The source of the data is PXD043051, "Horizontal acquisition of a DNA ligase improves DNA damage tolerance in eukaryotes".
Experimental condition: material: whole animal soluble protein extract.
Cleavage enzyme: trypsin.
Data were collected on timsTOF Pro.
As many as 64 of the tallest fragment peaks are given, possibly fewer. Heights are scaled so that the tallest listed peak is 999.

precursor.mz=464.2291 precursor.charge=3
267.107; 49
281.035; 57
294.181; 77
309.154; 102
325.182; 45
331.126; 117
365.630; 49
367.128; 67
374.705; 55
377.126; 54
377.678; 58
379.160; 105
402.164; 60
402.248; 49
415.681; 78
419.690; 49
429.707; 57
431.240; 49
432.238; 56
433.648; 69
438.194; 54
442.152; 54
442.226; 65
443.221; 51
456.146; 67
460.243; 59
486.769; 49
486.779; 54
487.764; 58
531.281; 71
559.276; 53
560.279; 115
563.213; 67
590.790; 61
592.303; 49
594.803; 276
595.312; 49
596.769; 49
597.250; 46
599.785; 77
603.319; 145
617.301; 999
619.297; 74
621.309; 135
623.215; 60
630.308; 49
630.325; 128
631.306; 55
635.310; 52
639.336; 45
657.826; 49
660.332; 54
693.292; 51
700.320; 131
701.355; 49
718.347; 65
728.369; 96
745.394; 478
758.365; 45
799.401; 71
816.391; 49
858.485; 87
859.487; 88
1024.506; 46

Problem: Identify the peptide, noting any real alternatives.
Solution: MATDNLKGEQQR (99%)

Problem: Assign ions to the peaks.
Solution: 309.154 (y5++), 331.126 (int(TDN)), 402.164 (int(ATDN)), 431.240 (y3), 486.769 (y8++), 560.279 (y4), 594.803 (y10++), 599.785 (b11-H2O++), 617.301 (y5), 621.309 (y11-H2O++), 630.325 (y11++), 728.369 (y6-NH3), 745.394 (y6), 858.485 (y7), 859.487 (y7 iso1)

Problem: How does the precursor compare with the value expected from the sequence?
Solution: The calculated value is m/z 464.2296, and the resulting error is -1.1 ppm.